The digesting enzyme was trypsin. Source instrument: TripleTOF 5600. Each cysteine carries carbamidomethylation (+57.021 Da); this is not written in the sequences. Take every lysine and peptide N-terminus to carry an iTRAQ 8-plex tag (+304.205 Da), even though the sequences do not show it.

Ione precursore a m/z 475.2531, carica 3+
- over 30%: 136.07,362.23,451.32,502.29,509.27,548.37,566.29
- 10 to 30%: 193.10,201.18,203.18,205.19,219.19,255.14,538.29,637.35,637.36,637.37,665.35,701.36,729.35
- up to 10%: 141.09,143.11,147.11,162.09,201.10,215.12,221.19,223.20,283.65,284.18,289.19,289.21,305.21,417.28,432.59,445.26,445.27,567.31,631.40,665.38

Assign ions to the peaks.
451.32 -> y1+ +K, 548.37 -> y2+ +P, 362.23 -> b1+ +G, 509.27 -> b2+ +M[+15.9949], 566.29 -> b3+ +G, 729.35 -> b4+ +Y, 502.29 -> b3-CH4SO+, 665.35 -> b4-CH4SO+, 538.29 -> a3+, 701.36 -> a4+, 136.07 -> immonium Y

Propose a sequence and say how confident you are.
GM[+15.9949]GYM[+15.9949]PK
Assignment confidence: very high, 99%
Alternatives: none close